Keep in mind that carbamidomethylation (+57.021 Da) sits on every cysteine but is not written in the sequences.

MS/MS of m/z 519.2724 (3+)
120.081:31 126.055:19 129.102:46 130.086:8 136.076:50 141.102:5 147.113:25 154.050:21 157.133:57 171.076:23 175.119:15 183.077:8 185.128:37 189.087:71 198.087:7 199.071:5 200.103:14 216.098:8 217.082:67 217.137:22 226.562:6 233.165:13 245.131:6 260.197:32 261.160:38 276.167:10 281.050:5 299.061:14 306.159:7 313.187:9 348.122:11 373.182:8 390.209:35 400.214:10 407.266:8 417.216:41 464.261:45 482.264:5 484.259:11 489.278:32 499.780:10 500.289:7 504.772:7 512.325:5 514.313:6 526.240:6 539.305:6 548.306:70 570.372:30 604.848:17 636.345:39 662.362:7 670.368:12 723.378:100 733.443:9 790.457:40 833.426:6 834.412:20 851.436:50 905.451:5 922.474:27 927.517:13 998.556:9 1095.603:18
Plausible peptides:
  SEMLPAHGYPGLRK, high
Molecular formula: C69H110N20O19S
Monoisotopic mass: 1554.7977 Da
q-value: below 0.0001
Protein match: Hydroxylamine reductase (hcp, H9UDV4)
Protein positions: 156-169
Measured neutral mass: 1554.795 Da
Peptide ends: one end was not made by the enzyme
Fragment matches:
120.081 31 unassigned
126.055 19 unassigned
129.102 46 y1-H2O
130.086 8 y1-NH3
136.076 50 imm(Y)
141.102 5 unassigned
147.113 25 y1
154.050 21 unassigned
157.133 57 unassigned
171.076 23 unassigned
175.119 15 unassigned
183.077 8 unassigned
185.128 37 unassigned
189.087 71 a2
198.087 7 unassigned
199.071 5 b2-H2O
200.103 14 unassigned
216.098 8 unassigned
217.082 67 b2
217.137 22 unassigned
226.562 6 unassigned
233.165 13 unassigned
245.131 6 unassigned
260.197 32 unassigned
261.160 38 unassigned
276.167 10 unassigned
281.050 5 unassigned
299.061 14 unassigned
306.159 7 int(PAH)
313.187 9 unassigned
348.122 11 b3
373.182 8 unassigned
390.209 35 unassigned
400.214 10 unassigned
407.266 8 unassigned
417.216 41 unassigned
464.261 45 y8²⁺
482.264 5 unassigned
484.259 11 unassigned
489.278 32 unassigned
499.780 10 y9²⁺
500.289 7 unassigned
504.772 7 unassigned
512.325 5 unassigned
514.313 6 unassigned
526.240 6 int(PAHGY)
539.305 6 unassigned
548.306 70 y10²⁺
570.372 30 y5
604.848 17 y11²⁺
636.345 39 unassigned
662.362 7 unassigned
670.368 12 y12²⁺
723.378 100 unassigned
733.443 9 unassigned
790.457 40 y7
833.426 6 unassigned
834.412 20 unassigned
851.436 50 unassigned
905.451 5 unassigned
922.474 27 unassigned
927.517 13 y8
998.556 9 y9
1095.603 18 y10

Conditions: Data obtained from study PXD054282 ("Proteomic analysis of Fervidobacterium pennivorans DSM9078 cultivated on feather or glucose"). Taxonomy: Fervidobacterium pennivorans DSM 9078. Sample details: strain: DSM 9078; genome: CP003260. The protease here was trypsin. Instrument | Orbitrap Exploris 480.